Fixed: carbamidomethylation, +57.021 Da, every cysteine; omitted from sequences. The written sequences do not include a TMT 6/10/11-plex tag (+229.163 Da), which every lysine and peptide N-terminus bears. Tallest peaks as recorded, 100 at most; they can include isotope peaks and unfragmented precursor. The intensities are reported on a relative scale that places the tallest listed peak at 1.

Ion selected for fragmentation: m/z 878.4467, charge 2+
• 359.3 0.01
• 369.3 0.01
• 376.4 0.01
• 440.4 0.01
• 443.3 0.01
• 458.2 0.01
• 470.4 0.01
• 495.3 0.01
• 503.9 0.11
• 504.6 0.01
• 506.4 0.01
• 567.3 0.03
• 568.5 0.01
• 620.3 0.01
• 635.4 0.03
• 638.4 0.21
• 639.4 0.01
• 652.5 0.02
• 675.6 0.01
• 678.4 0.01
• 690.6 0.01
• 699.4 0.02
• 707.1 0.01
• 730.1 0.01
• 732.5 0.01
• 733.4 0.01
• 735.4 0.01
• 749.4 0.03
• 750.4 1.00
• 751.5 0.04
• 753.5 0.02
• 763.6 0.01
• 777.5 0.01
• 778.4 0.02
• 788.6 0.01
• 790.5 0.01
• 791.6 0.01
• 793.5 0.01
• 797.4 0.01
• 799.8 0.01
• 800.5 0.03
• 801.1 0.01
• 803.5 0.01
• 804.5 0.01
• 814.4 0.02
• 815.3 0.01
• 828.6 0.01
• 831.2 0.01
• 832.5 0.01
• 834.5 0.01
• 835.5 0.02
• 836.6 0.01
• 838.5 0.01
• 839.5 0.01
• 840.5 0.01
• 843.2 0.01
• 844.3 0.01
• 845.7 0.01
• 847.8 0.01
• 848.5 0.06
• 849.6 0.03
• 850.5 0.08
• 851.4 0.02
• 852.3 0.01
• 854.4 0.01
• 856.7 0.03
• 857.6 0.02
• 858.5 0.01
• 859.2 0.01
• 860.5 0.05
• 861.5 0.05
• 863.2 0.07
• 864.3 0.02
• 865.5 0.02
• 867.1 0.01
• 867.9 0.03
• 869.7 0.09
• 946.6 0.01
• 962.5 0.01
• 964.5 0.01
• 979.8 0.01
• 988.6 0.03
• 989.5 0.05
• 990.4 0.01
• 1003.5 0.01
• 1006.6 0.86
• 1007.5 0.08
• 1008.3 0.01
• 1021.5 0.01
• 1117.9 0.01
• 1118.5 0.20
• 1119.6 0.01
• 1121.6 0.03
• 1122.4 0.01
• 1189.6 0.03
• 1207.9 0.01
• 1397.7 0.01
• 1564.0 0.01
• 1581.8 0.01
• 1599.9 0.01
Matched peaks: y9++ at 503.9, y5 at 567.3, b3 at 635.4, y6 at 638.4, y6 M+1 at 639.4, y12++ at 699.4, b4 at 750.4, b4 M+1 at 751.5, prec-H2O++ at 869.7, y9-H2O at 988.6, y9-NH3 at 989.5, y9-NH3 M+1 at 990.4, y9 at 1006.6, y9 M+1 at 1007.5, b7 at 1118.5, b7 M+1 at 1119.6, y10 at 1121.6, b8 at 1189.6
Leading candidate: EFEDPRDAPPPTR [0.99]
PTMs: only the fixed ones | Chemical formula: C74[13C]4H119N20[15N]O25 | Cleavages seen: 5 of 12 | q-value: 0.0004 | From protein: U1 small nuclear ribonucleoprotein 70 kDa (SNRNP70, P08621) | Species: Homo sapiens | Measured neutral mass: 1754.879 Da

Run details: Species sampled: Homo sapiens. The digesting enzyme was trypsin. The mass spectrometer used was Orbitrap Fusion Lumos, with CID as the fragmentation method. Expect fragment mass errors of up to 0.5 m/z.